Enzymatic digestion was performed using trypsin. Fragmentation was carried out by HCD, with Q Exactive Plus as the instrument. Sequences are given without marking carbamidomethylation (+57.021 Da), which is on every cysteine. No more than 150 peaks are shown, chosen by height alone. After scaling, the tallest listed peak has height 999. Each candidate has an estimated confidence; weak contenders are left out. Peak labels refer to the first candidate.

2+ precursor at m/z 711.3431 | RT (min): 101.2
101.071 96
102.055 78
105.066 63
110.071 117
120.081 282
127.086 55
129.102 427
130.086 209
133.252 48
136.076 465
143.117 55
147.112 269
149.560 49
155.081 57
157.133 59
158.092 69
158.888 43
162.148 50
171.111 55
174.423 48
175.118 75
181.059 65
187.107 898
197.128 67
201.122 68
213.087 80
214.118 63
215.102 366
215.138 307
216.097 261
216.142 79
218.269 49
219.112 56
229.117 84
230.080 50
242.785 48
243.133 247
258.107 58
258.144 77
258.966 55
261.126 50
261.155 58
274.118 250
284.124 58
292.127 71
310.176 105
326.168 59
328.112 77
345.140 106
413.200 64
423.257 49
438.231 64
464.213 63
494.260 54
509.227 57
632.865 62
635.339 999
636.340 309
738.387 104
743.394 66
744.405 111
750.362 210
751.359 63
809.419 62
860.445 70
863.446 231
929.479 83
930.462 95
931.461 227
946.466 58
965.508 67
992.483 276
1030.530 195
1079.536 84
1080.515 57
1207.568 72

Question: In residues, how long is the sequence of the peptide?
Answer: It has 12 residues.

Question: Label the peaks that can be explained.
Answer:
* 147.112 = y_1
* 310.176 = y_2
* 423.257 = y_3
* 635.339 = y_5
* 750.362 = y_6
* 863.446 = y_7
* 992.483 = y_8
* 1207.568 = y_10
* 215.102 = b_2
* 129.102 = y_1-H2O
* 130.086 = y_1-NH3
* 284.124 = b_3-H2O
* 187.107 = a_2
* 201.122 = internal LD-CO
* 213.087 = internal DP
* 215.138 = internal EL-CO
* 216.097 = internal SQ
* 229.117 = internal LD
* 243.133 = internal EL
* 258.107 = internal QE
* 326.168 = internal LDP
* 328.112 = internal DPD
* 345.140 = internal SQE
* 101.071 = imm Q
* 102.055 = imm E
* 136.076 = imm Y
* 216.142 = internal EL-CO M+1
* 636.340 = y_5 M+1
* 751.359 = y_6 M+1

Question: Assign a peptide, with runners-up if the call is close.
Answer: DVSQELDPDLYK (99%)